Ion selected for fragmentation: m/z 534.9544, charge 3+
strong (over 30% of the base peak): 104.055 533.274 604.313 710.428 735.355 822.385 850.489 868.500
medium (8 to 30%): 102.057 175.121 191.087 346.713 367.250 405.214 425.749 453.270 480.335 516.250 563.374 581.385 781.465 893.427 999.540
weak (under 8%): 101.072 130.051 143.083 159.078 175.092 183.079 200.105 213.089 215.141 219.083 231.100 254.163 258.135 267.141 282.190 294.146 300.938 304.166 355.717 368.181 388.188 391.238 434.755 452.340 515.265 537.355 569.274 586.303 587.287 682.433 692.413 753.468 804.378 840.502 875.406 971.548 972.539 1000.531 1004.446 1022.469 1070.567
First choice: RPIITEASMAQTER (confidence 99%)
Modified residues: none; Precursor error: +13.6 ppm; Backbone bonds with an ion: 12 of 13; Species: Leuconostoc gelidum
Peak annotations:
175.121  y1
304.166  y2
405.214  y3
533.274  y4
267.141  y4^2
604.313  y5
735.355  y6
368.181  y6^2
822.385  y7
893.427  y8
1022.469  y9
254.163  b2
367.250  b3
480.335  b4
581.385  b5
710.428  b6
355.717  b6^2
781.465  b7
391.238  b7^2
868.500  b8
434.755  b8^2
999.540  b9
388.188  y3-17
515.265  y4-18
516.250  y4-17
258.135  y4-18^2
586.303  y5-18
587.287  y5-17
294.146  y5-17^2
804.378  y7-18
563.374  b5-18
282.190  b5-18^2
692.413  b6-18
346.713  b6-18^2
850.489  b8-18
425.749  b8-18^2
452.340  a4
682.433  a6
753.468  a7
840.502  a8
971.548  a9
159.078  int. AS
191.087  int. SM-28
200.105  int. AQ
213.089  int. TE-18
215.141  int. IT
219.083  int. SM
231.100  int. TE
101.072  immonium Q
102.057  immonium E
104.055  immonium M

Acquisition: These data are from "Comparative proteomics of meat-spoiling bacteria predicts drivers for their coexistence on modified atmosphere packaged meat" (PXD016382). Recorded for this sample: material: bacterial cells; medium: meat simulation medium; time: exponential growth phase. Protease for the digest: trypsin. Peptides were fragmented with HCD and the spectra were recorded on Q Exactive HF-X.